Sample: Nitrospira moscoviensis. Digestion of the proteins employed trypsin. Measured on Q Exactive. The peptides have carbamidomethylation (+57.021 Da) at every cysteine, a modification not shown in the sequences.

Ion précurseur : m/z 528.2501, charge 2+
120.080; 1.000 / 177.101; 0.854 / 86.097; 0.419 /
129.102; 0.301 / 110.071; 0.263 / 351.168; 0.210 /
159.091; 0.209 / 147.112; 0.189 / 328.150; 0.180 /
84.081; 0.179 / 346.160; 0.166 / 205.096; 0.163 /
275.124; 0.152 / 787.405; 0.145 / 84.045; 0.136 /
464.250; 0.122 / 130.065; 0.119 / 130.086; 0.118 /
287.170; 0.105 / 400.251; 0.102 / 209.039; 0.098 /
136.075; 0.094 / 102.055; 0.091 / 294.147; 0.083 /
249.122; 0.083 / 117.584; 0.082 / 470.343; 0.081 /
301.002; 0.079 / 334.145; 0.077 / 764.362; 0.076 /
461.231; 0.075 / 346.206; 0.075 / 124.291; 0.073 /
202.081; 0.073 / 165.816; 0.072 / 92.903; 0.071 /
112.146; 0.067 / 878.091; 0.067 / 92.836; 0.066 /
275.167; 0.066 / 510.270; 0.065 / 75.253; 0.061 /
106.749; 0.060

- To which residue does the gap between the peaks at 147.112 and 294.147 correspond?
  Gap: 147.035 | Match: methionine (M) with oxidation | Residue mass: 147.035

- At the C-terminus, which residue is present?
  That is lysine (K).

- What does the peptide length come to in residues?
  A total of 9 residues.

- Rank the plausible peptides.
  1) GFSNWIGM[+15.9949]K 99%

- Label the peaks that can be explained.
  84.081 -> imm(K-NH3) | 86.097 -> imm(L/I) | 120.080 -> imm(F) | 129.102 -> y1-H2O | 130.086 -> y1-NH3 | 147.112 -> y1 | 159.091 -> imm(W) | 177.101 -> a2 | 202.081 -> internal-SN | 205.096 -> b2 | 287.170 -> y3-CH4SO | 294.147 -> y2 | 334.145 -> y3-NH3 | 351.168 -> y3 | 400.251 -> y4-CH4SO | 464.250 -> y4 | 787.405 -> y7-CH4SO

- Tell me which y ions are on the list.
  y1, y2, y3 and y4.

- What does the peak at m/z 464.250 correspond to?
  The peak at m/z 464.250 is assigned to y4, which represents the last 4 residues (IGMK), charge 1+.

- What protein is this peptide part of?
  EfeO-type cupredoxin-like domain-containing protein (NITMOv2_4116, A0A0K2GHR1), residues 79 to 87.

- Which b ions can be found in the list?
  b2.